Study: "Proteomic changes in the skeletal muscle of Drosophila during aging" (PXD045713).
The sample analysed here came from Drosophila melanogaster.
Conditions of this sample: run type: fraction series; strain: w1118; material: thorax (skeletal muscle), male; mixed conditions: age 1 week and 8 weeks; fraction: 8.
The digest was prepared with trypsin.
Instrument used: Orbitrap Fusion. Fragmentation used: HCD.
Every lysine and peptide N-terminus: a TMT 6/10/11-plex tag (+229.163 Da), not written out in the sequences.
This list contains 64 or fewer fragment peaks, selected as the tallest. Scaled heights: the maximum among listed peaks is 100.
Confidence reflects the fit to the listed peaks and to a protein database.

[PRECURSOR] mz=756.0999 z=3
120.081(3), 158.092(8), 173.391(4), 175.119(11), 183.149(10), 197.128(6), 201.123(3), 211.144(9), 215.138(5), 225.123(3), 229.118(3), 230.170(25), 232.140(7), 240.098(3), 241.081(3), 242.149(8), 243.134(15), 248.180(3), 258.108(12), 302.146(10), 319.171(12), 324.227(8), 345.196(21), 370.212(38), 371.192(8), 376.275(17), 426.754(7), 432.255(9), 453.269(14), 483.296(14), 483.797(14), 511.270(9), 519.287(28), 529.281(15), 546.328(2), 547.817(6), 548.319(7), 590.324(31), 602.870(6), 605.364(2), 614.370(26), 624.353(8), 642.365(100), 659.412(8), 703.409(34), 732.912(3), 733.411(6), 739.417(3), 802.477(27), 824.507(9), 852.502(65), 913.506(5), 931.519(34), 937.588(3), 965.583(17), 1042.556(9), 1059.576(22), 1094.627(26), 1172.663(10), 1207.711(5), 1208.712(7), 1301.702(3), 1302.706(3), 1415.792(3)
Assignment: DPSLPLLELQEVIASISGR
Certainty: near certain, 99%
PTMs: only the fixed ones
Formula: C98[13C]4H173N24[15N]O32
Monoisotopic mass: 2265.2783 Da
Precursor mass error: -0.2 ppm
Protein match: Acetyl-CoA carboxylase, isoform A (Acc, A1Z784)
Location: 1027-1045
Organism: Drosophila melanogaster
Measured neutral mass: 2265.278 Da
Residues the ladder does not order: P2-S3
Assignments:
| m/z | ion |
|---|---|
| 642.365 | b4 |
| 852.502 | b6 |
| 931.519 | y9 |
| 703.409 | y7 |
| 590.324 | y6 |
| 519.287 | y5 |
| 802.477 | y8 |
| 1094.627 | b8 |
| 614.370 | a4 |
| 230.170 | whole tag |
| 1059.576 | y10 |
| 345.196 | b1 |
| 965.583 | b7 |
| 243.134 | internal LE |
| 529.281 | b3 |
| 453.269 | internal PLLE |
| 319.171 | y3 |
| 258.108 | internal QE |
| 175.119 | y1 |
| 1172.663 | y11 |
| 302.146 | y3-NH3 |
| 183.149 | internal LP-CO |
| 211.144 | internal LP |
| 511.270 | b3-H2O |
| 1042.556 | y10-NH3 |
| 824.507 | a6 |
| 432.255 | y4 |
| 371.192 | internal ELQ |
| 242.149 | internal LQ |
| 158.092 | y1-NH3 |
| 624.353 | b4-H2O |
| 324.227 | internal LPL |
| 232.140 | y2 |
| 1208.712 | b9 13C |
| 913.506 | y9-H2O |
| 1207.711 | b9 |
| 215.138 | internal LE-CO |
| 240.098 | internal QE-H2O |
| 201.123 | internal SL |
| 739.417 | b5 |
| 225.123 | internal LE-H2O |
| 1302.706 | y12 13C |
| 937.588 | a7 |
| 1301.702 | y12 |
| 229.118 | internal EV |